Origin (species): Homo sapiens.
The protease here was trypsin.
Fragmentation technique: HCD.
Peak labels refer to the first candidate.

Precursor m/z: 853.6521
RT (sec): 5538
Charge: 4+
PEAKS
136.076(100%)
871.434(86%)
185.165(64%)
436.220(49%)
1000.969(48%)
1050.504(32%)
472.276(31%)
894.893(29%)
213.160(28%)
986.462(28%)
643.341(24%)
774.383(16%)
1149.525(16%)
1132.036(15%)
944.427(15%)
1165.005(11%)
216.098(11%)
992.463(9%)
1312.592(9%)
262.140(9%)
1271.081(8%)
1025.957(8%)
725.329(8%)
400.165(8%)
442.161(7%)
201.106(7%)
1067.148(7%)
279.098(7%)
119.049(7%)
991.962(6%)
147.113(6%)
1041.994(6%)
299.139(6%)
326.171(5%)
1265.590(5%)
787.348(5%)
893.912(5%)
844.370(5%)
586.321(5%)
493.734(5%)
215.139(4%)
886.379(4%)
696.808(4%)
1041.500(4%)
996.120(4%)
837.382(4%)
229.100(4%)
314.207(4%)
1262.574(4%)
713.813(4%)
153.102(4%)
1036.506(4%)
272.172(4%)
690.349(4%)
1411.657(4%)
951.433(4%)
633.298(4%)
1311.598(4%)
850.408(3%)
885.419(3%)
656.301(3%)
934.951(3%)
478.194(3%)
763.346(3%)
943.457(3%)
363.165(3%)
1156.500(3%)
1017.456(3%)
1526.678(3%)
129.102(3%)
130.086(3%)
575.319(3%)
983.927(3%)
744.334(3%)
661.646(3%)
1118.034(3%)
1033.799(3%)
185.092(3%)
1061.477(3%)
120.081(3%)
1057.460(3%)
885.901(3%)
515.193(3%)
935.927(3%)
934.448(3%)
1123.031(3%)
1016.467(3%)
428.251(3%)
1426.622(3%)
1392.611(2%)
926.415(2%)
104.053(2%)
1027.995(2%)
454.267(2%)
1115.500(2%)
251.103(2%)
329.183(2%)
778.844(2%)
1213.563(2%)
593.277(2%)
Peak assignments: y(1) +K at 147.113; y(2) +D at 262.140; y(4) +PL at 472.276; y(5) +N at 586.321; y(6) +G at 643.341; y(7) +M at 774.383; y(8) +P at 871.434; y(8)++ at 436.220; y(9) +D at 986.462; y(9)++ at 493.734; y(10) +Y at 1149.525; y(11) +Y at 1312.592; y(12) +V at 1411.657; y(13) +D at 1526.678; y(28)+++ at 1067.148; b(2) +VI at 213.160; b(3) +T at 314.207; b(4) +N at 428.251; b(5) +F at 575.319; b(6) +N[Deamidated] at 690.349; b(15)++ at 850.408; b(17)++ +SV at 943.457; b(18)++ +D at 1000.969; b(19)++ +V at 1050.504; b(20)++ +Y at 1132.036; b(21)++ +Y at 1213.563; b(22)++ +D at 1271.081; y(1)-H2O at 129.102; y(1)-NH3 at 130.086; y(4)-H2O at 454.267; b(17)-H2O++ at 934.448; b(17)-NH3++ at 934.951; b(18)-H2O++ at 991.962; b(18)-NH3++ at 992.463; b(19)-H2O++ at 1041.500; b(19)-NH3++ at 1041.994; b(20)-H2O++ at 1123.031; b(22)-NH3++ at 1262.574; a(2) at 185.165; PM-CO internal at 201.106; IT internal at 215.139; TN internal at 216.098; PM internal at 229.100; YD-CO internal at 251.103; YD internal at 279.098; PLD internal at 326.171; ITN internal at 329.183; TNF internal at 363.165; PMGN internal at 400.165; YYD internal at 442.161; TNFN[Deamidated] internal at 478.194; immonium M at 104.053; immonium F at 120.081; immonium Y at 136.076
Top hit: VITNFN[Deamidated]SAHDTDRNLSVDVYYDPMGNPLDK [likely, 80%]; else VITNFNSAHDTDRN[Deamidated]LSVDVYYDPMGNPLDK [unlikely, 15%]
Organism: Homo sapiens | Measured neutral mass: 3410.579 Da